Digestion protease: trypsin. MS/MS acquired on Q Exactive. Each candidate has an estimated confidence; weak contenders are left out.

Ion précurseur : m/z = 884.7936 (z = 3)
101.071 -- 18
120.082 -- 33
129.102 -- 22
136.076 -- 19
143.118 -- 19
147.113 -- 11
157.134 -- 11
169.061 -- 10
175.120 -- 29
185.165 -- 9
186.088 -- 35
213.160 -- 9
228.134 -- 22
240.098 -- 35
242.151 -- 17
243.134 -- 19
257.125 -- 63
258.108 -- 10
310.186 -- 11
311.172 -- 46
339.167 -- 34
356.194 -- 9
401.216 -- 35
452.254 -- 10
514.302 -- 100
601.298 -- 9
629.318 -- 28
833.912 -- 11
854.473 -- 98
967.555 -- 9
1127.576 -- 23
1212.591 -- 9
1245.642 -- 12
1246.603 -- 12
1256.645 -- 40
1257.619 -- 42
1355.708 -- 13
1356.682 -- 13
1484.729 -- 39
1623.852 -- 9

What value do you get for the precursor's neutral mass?
2651.359 Da. Working: subtract the proton mass 1.00728 from the m/z, then multiply by 3.

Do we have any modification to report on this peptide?
Yes, it is modified: carbamidomethylation on C16.

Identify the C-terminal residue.
Residue: arginine (R).

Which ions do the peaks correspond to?
175.120 = y1 +R; 401.216 = y3 +PE; 514.302 = y4 +L; 629.318 = y5 +D; 854.473 = y7 +PK; 967.555 = y8 +L; 1127.576 = y9 +C[Carbamidomethyl]; 1256.645 = y10 +E; 1355.708 = y11 +V; 1484.729 = y12 +E; 186.088 = b2 +QG; 257.125 = b3 +A; 356.194 = b4 +V; 169.061 = b2-NH3; 240.098 = b3-NH3; 339.167 = b4-NH3; 452.254 = b5-NH3; 101.071 = a1; 185.165 = int. VL-CO; 213.160 = int. VL; 228.134 = int. GAV; 242.151 = int. AGL; 243.134 = int. LE; 258.108 = int. EAG

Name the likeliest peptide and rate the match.
QGAVLEAGLTDIEVEC[Carbamidomethyl]LPKDLPER
Match confidence: 0.99
Other contenders: -

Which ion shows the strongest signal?
Peak at m/z 514.302, assigned y4: the last 4 residues (LPER), charge 1+.